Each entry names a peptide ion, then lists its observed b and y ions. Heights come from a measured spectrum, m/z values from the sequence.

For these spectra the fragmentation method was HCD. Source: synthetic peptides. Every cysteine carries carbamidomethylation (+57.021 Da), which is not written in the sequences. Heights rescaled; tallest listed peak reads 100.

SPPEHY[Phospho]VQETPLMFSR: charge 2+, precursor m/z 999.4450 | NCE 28
175.12	7	y1
185.09	22	b2
262.15	7	y2
409.22	9	y3
411.19	8	b4
548.25	16	b5
750.40	51	y6
791.28	24	b6
794.35	38	y12^2
795.34	8	b13^2
851.44	32	y7
890.34	18	b7
907.40	100	y14^2
955.93	61	y15^2
980.49	23	y8
1018.40	6	b8
1108.55	37	y9
1147.45	17	b9
1207.61	40	y10
1248.49	16	b10
1450.64	26	y11
1587.70	8	y12
1716.75	5	y13
1813.80	18	y14

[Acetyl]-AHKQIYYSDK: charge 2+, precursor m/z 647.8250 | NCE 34
147.11	87	y1
251.11	100	b2
262.14	56	y2
349.17	68	y3
379.21	42	b3
507.27	52	b4
512.24	43	y4
591.30	48	y9^2
620.35	39	b5
675.30	42	y5
783.41	26	b6
788.38	27	y6
916.44	56	y7
946.48	19	b7
1044.54	57	y8
1148.54	15	b9

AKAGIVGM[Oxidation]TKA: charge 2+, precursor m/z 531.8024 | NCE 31
200.14	52	b2
218.15	9	y2
271.18	14	b3
328.20	5	b4
441.28	13	b5
487.28	5	b10^2
496.28	41	y10^2
523.25	35	y5
540.35	10	b6
622.32	28	y6
735.41	11	y7
792.43	46	y8
845.45	14	b9
863.47	100	y9

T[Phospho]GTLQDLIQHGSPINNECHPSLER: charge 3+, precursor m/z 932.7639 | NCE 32
175.12	18	y1
340.09	14	b3
369.70	4	y6^2
449.71	11	y7^2
504.28	4	y4
601.33	100	y5
628.28	13	y10^2
696.26	7	b6
733.35	51	y12^2
738.39	28	y6
776.86	9	y13^2
805.37	30	y14^2
873.90	60	y15^2
885.41	8	b16^2
898.42	30	y7
937.93	23	y16^2
994.47	25	y17^2
1027.46	15	y8
1051.02	33	y18^2
1108.53	47	y19^2
1141.51	15	y9
1172.56	33	y20^2
1229.10	15	y21^2
1255.55	23	y10
1465.69	16	y12
1609.74	9	y14

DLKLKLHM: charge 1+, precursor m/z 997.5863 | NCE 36
229.12	7	b2
287.12	66	y2
357.21	25	b3
400.20	23	y3
470.30	100	b4
528.30	35	y4
598.39	21	b5
641.38	16	y5
711.48	48	b6
769.48	6	y6
848.54	25	b7
882.56	5	y7